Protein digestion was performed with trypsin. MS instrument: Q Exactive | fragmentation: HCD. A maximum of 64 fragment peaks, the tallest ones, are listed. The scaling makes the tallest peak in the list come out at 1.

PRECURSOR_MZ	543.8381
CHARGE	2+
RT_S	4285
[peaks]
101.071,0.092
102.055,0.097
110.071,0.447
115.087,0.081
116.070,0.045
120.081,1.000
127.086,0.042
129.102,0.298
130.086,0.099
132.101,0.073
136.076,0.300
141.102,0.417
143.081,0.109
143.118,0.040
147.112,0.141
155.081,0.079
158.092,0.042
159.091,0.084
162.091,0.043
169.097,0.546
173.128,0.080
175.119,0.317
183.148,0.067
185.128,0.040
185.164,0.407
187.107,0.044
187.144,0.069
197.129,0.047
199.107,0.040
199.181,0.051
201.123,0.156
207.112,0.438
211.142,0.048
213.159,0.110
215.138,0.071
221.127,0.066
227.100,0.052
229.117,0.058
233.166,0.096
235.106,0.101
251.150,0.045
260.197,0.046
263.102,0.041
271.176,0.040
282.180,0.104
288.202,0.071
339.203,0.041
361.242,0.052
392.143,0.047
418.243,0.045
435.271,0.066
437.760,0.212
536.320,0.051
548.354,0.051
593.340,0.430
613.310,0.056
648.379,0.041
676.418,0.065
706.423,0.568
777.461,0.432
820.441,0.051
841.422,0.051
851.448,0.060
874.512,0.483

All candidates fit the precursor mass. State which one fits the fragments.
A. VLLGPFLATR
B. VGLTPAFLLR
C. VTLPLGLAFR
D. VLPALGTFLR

The answer is VLPALGTFLR, option D.

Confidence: very strong
Assigned peaks:
  120.081 F immonium
  706.423 y6+
  169.097 internal PA
  874.512 y8+
  777.461 y7+
  593.340 y5+
  141.102 internal PA-CO
  185.164 a2+
  175.119 y1+
  437.760 y8++
  213.159 b2+
  282.180 internal LPA
  288.202 y2+
  183.148 internal LP-CO
  435.271 y3+
  536.320 y4+
  211.142 internal LP
  418.243 y3-NH3+
  158.092 y1-NH3+
  339.203 internal PALG
  185.128 internal AL
  271.176 y2-NH3+